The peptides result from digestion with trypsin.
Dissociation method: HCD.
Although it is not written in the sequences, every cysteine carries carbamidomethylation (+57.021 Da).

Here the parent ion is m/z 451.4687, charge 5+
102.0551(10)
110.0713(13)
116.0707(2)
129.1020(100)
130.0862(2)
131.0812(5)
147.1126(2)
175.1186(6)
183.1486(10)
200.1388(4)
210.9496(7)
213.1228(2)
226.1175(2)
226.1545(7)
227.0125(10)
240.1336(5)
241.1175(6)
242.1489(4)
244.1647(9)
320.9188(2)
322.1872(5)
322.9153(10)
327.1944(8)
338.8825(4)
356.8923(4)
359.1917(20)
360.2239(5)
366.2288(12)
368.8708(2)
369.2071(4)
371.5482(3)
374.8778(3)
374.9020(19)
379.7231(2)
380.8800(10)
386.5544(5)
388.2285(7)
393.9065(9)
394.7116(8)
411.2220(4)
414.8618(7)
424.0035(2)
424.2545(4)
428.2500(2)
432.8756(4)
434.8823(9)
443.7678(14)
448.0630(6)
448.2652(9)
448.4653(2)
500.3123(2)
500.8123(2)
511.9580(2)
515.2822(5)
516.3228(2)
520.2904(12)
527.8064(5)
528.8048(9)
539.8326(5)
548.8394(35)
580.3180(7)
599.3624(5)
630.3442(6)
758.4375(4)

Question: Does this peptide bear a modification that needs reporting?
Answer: No, none.

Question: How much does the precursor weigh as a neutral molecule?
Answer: 2252.307 Da, which is the difference m/z − 1.00728 multiplied by 5.

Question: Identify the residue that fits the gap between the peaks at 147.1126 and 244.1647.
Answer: The spacing comes out at 97.0521. That corresponds to proline (P), residue mass 97.0528.

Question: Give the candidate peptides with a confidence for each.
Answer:
- KEVAKKEDKTPIKKEEKPK - 99%

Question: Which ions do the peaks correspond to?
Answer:
| m/z | ion |
|---|---|
| 102.0551 | E immonium |
| 129.1020 | y1-H2O |
| 130.0862 | y1-NH3 |
| 147.1126 | y1 |
| 226.1545 | y2-H2O |
| 240.1336 | b2-H2O |
| 241.1175 | b2-NH3 |
| 242.1489 | y4-H2O^2 |
| 244.1647 | y2 |
| 366.2288 | y9^3 |
| 379.7231 | y6^2 |
| 386.5544 | b10^3 |
| 411.2220 | b4-NH3 |
| 428.2500 | b4 |
| 443.7678 | y7^2 |
| 448.0630 | parent-NH3^5 |
| 448.2652 | parent-NH3^5 iso1 |
| 448.4653 | parent-NH3^5 iso2 |
| 500.3123 | y8^2 |
| 500.8123 | y8^2 iso1 |
| 515.2822 | internal KKEE |
| 520.2904 | b9-NH3^2 |
| 528.8048 | b9^2 |
| 539.8326 | y9-H2O^2 |
| 548.8394 | y9^2 |
| 599.3624 | y10^2 |
| 630.3442 | y5 |
| 758.4375 | y6 |

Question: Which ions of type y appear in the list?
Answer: y1, y2, y5, y6, y7, y8, y9 and y10.

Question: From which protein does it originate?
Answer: Microtubule-associated protein 1B (MAP1B, P46821), residues 658 to 676.

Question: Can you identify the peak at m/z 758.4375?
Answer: The ion y6 accounts for m/z 758.4375: the last 6 residues (KEEKPK), charge 1+.

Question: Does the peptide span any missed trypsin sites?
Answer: Missed cleavage count: 6; located after K1, K5, K6, K9, K13 and K14.